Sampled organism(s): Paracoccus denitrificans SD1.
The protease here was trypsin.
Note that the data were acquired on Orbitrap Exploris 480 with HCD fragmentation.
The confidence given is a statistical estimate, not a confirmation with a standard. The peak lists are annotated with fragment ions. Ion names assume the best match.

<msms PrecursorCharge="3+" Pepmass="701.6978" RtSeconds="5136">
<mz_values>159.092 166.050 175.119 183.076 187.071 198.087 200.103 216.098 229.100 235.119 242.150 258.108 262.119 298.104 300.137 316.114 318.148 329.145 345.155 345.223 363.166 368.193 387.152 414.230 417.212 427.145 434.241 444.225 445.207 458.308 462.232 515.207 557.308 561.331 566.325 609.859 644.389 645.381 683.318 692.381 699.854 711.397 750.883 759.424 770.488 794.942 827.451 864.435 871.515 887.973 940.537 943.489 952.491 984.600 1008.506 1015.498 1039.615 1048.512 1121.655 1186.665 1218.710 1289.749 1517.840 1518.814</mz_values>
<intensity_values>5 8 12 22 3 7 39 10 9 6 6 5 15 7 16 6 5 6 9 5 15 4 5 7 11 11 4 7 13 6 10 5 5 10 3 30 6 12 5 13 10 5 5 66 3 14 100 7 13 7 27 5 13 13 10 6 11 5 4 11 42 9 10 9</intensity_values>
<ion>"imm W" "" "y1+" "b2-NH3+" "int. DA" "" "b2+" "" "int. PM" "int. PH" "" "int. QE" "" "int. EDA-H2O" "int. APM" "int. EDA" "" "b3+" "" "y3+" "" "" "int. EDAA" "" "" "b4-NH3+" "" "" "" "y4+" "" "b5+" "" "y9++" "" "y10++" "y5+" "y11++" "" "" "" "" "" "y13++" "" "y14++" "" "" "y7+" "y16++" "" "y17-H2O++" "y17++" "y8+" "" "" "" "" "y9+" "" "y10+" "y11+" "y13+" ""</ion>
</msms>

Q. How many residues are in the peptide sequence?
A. 19 residues in total.

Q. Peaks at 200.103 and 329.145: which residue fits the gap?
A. They sit 129.042 apart, and that matches glutamate (E) (residue mass 129.043).

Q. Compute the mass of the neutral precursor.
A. Neutral mass = 3 × (m/z − 1.00728) = 2102.072 Da.

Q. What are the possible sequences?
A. AQEDAAPMAPHLNLWIVAR
Assignment confidence: 99%
Probably co-isolated: QSFVLPAAWNIR [z=2] - b2+ 216.098, b3+ 363.166, b4+ 462.232, y7+ 827.451, y8+ 940.537, y10+ 1186.665